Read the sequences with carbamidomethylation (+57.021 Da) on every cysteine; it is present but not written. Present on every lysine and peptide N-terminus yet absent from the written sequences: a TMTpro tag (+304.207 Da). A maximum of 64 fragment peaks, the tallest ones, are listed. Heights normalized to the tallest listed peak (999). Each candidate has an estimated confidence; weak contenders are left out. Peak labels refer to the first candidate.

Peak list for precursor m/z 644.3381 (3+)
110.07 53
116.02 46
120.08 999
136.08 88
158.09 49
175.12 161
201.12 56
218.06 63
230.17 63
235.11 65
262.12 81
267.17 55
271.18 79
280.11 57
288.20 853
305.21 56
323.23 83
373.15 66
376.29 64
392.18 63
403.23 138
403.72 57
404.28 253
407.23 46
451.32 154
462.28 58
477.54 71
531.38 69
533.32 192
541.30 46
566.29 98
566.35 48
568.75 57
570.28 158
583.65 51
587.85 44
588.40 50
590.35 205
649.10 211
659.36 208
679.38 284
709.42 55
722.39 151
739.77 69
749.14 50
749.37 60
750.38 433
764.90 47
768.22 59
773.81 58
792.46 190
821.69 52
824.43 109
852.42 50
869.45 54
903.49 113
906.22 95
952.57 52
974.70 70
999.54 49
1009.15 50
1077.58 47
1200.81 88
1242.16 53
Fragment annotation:
175.12: y1
288.20: y2
403.23: y3
566.29: y4
679.38: y5
792.46: y6
404.28: b1
533.32: b2
590.35: b3
750.38: b4
158.09: y1-NH3
271.18: y2-NH3
903.49: y7-NH3
376.29: a1
218.06: internal GC
262.12: internal FN
392.18: internal LYD
120.08: imm. F
136.08: imm. Y
305.21: cleaved tag
Rank 1: VEGCFNQLLYDIR (confidence 99%)
Modified residues: only the fixed ones | Formula: C80[13C]7H136N20[15N]2O25S | Share of listed intensity explained: 58% | Bonds covered: 10 of 12 | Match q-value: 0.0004 | Species: Homo sapiens | Precursor neutral mass: 1929.992 Da

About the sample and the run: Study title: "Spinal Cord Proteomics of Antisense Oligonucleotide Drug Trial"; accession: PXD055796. Sample organism: Homo sapiens. Recorded for this sample: run type: fraction series; material: spinal cord tissue; extract: high-pH reversed-phase peptide fraction; fraction: 86. The protease here was trypsin. Run on Orbitrap Astral, fragmented with HCD.